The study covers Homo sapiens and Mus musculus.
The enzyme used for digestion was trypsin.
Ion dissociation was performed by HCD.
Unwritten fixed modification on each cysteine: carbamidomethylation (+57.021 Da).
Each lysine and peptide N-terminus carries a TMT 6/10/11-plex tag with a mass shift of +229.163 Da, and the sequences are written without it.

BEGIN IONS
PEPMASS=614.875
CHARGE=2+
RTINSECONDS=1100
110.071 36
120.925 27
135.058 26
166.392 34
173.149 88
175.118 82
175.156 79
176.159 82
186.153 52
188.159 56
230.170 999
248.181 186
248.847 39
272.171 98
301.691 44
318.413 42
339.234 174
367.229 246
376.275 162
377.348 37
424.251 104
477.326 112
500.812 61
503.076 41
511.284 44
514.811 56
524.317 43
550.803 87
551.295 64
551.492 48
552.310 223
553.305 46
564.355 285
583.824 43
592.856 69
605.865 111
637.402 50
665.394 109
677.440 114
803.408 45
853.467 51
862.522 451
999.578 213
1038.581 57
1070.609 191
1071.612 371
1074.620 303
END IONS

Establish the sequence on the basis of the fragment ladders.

Precursor record: m/z 614.875 | charge 2+ | neutral mass 1227.735 Da.

y ladder, starting at 19.018 for water plus a proton, read from the C-terminus:
y1 376.275: +357.257 = K(+229.16)
y2 477.326: +101.051 = T
y3 564.355: +87.029 = S
y4 677.440: +113.085 = L/I
y6 862.522: +185.082 = a gap (could be A + N, or G + Q, in either order)
Subtract the last y ion from the whole peptide (MH+): 366.22 = H with the terminal +229.16

Here is the b series, read from the N-terminus and starting from a proton (1.007):
b1 367.229: +366.222 = H with the terminal +229.16
b2 424.251: +57.022 = G
b3 552.310: +128.059 = Q
b4 665.394: +113.084 = L/I
b6 853.467: +188.073 = a gap (could be G + M, or S + T, in either order)
From the final b ion to the whole peptide (MH+ minus water): 357.27 = K(+229.16)

The matching peptide is HGQISTK; 1227.734 Da is its calculated mass. The masses do not tell L from I, so that choice is not read from the ladders.

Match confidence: very strong
Interpreted peaks: y1 (376.275), y2 (477.326), y3 (564.355), y4 (677.440), y6 (862.522), b1 (367.229), b2 (424.251), b3 (552.310), b4 (665.394), b6 (853.467), a1 (339.234), a3 (524.317), a4 (637.402), precursor-H2O++ (605.865), Imm-H (110.071), whole tag (230.170)